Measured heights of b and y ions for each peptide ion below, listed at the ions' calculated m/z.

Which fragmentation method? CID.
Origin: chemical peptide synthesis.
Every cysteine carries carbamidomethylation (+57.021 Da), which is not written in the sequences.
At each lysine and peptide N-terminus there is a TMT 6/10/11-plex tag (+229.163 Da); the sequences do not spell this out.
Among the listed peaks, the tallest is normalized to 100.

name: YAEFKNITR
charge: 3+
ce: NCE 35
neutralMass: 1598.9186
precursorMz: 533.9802
   m/z (Th)  I(rel) [%]         ion
===================================
    713.411         100        b8++
    662.887          61        b7++
    606.345          61        b6++
    604.353          24        y8++
    593.313          31          b3
    549.323          27        b5++
    504.314          67        y6++
    503.294           4          y4
    464.271           8          b2
    430.779           4        y5++
    393.234           8          b1
    389.251           2          y3
    276.167           2          y2
    175.119          12          y1

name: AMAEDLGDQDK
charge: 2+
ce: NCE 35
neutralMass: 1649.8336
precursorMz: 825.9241
   m/z (Th)  I(rel) [%]         ion
===================================
   1350.641          12         y10
   1275.572          47         b10
   1219.600          13          y9
   1160.546           5          b9
   1148.563           9          y8
   1032.487          67          b8
   1019.521          16          y7
    917.460           6          b7
    904.494          65          y6
    860.439          14          b6
    791.410          20          y5
    747.354         100          b5
    734.388           6          y4
    675.824           2       y10++
    632.328          20          b4
    619.361          62          y3
    503.285          11          b3
    491.303           5          y2
    432.248          14          b2
    376.276          54          y1
    301.207          10          b1

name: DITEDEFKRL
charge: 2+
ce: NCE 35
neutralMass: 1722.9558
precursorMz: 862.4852
   m/z (Th)  I(rel) [%]         ion
===================================
   1436.767           2          b8
   1379.773           7          y9
   1266.689          13          y8
   1165.641           3          y7
   1079.509           3          b7
   1036.599          16          y6
    932.441          12          b6
    921.572          59          y5
    803.398          69          b5
    796.938          61        b9++
    792.529          18          y4
    718.887           7        b8++
    690.390         100        y9++
    688.371          16          b4
    645.461           2          y3
    633.848          15        y8++
    583.324           2        y7++
    559.329           5          b3
    518.803           5        y6++
    461.290          13        y5++
    458.281           7          b2
    345.197          17          b1

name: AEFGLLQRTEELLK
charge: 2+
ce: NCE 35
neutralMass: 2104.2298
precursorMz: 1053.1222
   m/z (Th)  I(rel) [%]         ion
===================================
   1805.037           6         y13
   1729.969          36         b13
   1675.994          11         y12
   1616.885          17         b12
   1528.926          13         y11
   1503.800          36         b11
   1471.905           4         y10
   1374.758          33         b10
   1358.820          17          y9
   1245.715          14          b9
   1144.668          11          b8
   1117.678          12          y7
    988.567          27          b7
    961.577          26          y6
    903.022          12       y13++
    865.488          18       b13++
    860.508          31          b6
    838.501         100       y12++
    808.946          30       b12++
    764.967           9       y11++
    752.404          32       b11++
    747.424          28          b5
    736.456           4       y10++
    731.486          31          y4
    687.883           7       b10++
    679.914           3        y9++
    634.340          19          b4
    623.361           2        b9++
    602.444          35          y3
    577.318          10          b3
    572.837           2        b8++
    559.343           2        y7++
    489.360          20          y2
    430.250          20          b2
    376.276          43          y1
    301.207           4          b1

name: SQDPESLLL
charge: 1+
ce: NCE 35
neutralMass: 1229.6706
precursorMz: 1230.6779
   m/z (Th)  I(rel) [%]         ion
===================================
   1099.583          78          b8
    986.499          45          b7
    873.415          17          b6
    786.424          18          y7
    671.397           2          y6
    560.288         100          b3
    445.302           5          y4